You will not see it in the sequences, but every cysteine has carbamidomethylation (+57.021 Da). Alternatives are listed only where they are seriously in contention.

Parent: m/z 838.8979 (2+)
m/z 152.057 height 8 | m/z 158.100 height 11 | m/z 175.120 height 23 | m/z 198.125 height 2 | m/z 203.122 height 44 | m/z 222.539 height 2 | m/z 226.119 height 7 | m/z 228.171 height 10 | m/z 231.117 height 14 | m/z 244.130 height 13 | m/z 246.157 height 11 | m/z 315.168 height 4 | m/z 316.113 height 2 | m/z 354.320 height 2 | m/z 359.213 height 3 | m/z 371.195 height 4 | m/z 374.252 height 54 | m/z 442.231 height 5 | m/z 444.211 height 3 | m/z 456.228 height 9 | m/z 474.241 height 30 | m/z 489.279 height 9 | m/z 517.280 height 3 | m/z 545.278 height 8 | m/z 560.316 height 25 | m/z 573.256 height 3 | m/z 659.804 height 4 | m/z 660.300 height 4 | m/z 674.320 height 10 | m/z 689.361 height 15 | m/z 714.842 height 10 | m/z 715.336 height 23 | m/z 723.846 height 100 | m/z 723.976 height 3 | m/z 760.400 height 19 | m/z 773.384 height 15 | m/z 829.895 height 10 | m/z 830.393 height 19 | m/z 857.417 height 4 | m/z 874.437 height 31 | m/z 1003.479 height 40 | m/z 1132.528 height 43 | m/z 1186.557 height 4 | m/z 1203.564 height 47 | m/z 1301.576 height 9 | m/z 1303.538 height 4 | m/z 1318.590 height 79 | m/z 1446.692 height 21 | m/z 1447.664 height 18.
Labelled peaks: 175.120: y1, 246.157: y2, 374.252: y3, 489.279: y4, 560.316: y5, 689.361: y6, 760.400: y7, 874.437: y8, 1003.479: y9, 1132.528: y10, 1203.564: y11, 1318.590: y12, 659.804: y12(2+), 1446.692: y13, 723.846: y13(2+), 773.384: y14(2+), 231.117: b2, 359.213: b3, 474.241: b4, 545.278: b5, 674.320: b6, 1303.538: b12, 857.417: y8-NH3, 1301.576: y12-NH3, 714.842: y13-H2O(2+), 715.336: y13-NH3(2+), 456.228: b4-H2O, 203.122: a2, 517.280: a5, 829.895: precursor-H2O(2+), 830.393: precursor-NH3(2+), 228.171: internal-VK, 244.130: internal-KD, 315.168: internal-KDA, 316.113: internal-DAE, 444.211: internal-KDAE, 660.300: y12(2+)+i
Possible peptides:
1) MVKDAEENAEADKAR: very high, 99%
Chemical formula: C67H113N21O27S
Calculated monoisotopic mass: 1675.7835 Da
Mass error: -1.4 ppm
Explained intensity: 92%
Protein's organism: Ruegeria pomeroyi
Measured neutral mass: 1675.781 Da

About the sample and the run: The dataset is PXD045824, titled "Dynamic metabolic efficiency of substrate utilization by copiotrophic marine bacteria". Species listed for the study: Alteromonas macleodii and Ruegeria pomeroyi DSS-3. Conditions of this sample: strain: DSS-3; material: cells; medium: acetate. enzyme=trypsin. Which instrument? Orbitrap Fusion.